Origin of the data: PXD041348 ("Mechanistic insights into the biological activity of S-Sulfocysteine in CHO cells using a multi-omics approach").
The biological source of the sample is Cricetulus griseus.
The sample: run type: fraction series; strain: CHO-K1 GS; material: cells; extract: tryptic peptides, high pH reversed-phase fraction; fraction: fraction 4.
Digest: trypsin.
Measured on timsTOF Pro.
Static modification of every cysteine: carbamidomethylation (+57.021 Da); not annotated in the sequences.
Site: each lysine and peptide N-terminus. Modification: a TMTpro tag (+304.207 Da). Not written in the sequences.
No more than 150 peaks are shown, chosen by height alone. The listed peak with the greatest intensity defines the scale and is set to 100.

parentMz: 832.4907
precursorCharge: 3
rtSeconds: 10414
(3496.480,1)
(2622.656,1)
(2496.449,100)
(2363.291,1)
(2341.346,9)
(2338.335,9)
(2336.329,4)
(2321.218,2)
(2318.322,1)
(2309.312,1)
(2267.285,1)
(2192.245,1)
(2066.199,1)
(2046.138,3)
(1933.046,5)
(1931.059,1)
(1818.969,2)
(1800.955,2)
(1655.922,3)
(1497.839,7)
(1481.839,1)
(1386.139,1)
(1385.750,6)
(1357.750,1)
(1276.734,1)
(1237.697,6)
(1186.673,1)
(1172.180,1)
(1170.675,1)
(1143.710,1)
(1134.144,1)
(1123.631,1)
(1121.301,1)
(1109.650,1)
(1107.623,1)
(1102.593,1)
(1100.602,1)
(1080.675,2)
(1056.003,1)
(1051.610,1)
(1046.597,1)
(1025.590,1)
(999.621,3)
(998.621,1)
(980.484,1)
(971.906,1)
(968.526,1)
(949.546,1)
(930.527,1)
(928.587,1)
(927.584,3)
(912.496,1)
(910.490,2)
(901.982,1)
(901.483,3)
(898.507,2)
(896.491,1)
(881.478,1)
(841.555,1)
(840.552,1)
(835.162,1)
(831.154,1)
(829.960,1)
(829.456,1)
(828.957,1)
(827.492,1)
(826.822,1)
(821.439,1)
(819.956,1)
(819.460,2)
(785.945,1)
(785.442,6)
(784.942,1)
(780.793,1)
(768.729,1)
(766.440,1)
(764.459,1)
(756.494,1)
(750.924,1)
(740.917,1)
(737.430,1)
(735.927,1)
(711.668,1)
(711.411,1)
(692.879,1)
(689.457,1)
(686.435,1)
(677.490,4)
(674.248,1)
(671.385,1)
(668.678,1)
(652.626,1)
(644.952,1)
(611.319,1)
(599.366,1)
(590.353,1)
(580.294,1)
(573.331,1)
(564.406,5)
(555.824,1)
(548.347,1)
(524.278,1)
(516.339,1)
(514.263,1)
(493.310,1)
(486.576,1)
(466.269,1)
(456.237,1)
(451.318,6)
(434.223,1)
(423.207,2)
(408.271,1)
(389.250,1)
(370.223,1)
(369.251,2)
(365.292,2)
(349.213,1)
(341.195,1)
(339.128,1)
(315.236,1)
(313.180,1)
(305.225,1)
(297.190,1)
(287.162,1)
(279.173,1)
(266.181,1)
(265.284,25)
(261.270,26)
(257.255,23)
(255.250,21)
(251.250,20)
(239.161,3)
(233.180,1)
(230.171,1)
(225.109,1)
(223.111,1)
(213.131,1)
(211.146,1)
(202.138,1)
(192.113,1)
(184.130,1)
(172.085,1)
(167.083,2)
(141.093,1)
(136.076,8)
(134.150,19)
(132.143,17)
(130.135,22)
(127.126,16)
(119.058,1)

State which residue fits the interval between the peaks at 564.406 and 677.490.
A gap of 113.084 fits leucine or isoleucine (L/I), residue mass 113.084.

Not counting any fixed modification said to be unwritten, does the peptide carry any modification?
No modifications to list.

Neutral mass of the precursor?
By the relation M = (m/z − 1.00728) × 3, M is 2494.450 Da.

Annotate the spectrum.
y_1 451.318, y_2 564.406, y_3 677.490, y_4 840.552, y_5 927.584, y_6 998.621, b_2 590.353, b_5 898.507, b_8 1237.697, b_9^2+ 692.879, b_10 1497.839, b_11^2+ 784.942, b_12 1655.922, b_13 1818.969, b_2-NH3 573.331, b_5-NH3 881.478, b_10-NH3^2+ 740.917, b_12-H2O^2+ 819.460, b_13-H2O 1800.955, b_13-NH3^2+ 901.483, Y immonium 136.076, reporter ion 127.126, reporter ion 130.135, reporter ion 132.143, reporter ion 134.150, b_12-H2O^2+ isotope 819.956, y_4 isotope 841.555, b_13-NH3^2+ isotope 901.982, y_5 isotope 928.587

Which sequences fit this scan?
ERPPNPIEFLASYLLK
Chance of being right: 0.99
Alternatives: none close

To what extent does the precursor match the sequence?
Theoretical m/z = 832.4888, thus error = +2.3 ppm.

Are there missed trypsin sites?
None were missed.

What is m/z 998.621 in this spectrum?
You are looking at y_6 at m/z 998.621, which corresponds to the last 6 residues (ASYLLK), charge 1+.

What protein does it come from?
Protein dpy-30 homolog (Dpy30, G3HEW0), residues 75 to 90.